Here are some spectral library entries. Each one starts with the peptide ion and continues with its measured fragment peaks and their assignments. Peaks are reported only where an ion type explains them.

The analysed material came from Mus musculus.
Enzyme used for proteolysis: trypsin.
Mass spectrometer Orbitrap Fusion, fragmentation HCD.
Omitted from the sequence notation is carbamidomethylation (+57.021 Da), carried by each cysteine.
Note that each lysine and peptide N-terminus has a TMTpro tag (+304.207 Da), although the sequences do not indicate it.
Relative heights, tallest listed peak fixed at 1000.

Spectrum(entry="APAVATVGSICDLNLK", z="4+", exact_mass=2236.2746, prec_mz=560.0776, x=[173.129, 201.123, 276.065, 305.215, 376.253, 389.150, 451.322, 516.349, 544.344, 564.406, 615.417, 643.412, 661.422, 678.449, 714.449, 774.507, 791.533, 797.487, 815.496, 906.559, 1040.606, 1066.589], intensity=[101, 99, 189, 118, 487, 126, 1000, 84, 962, 334, 70, 529, 142, 275, 258, 165, 70, 231, 100, 70, 45, 48], assignment=["internal TV-CO", "internal TV", "internal CD", "tag ion", "b1", "internal ICD", "y1", "a3", "b3", "y2", "a4", "b4", "y3-NH3", "y3", "b5", "y4-NH3", "y4", "b6-H2O", "b6", "y5", "b9-H2O", "y6"])
Certainty: 99%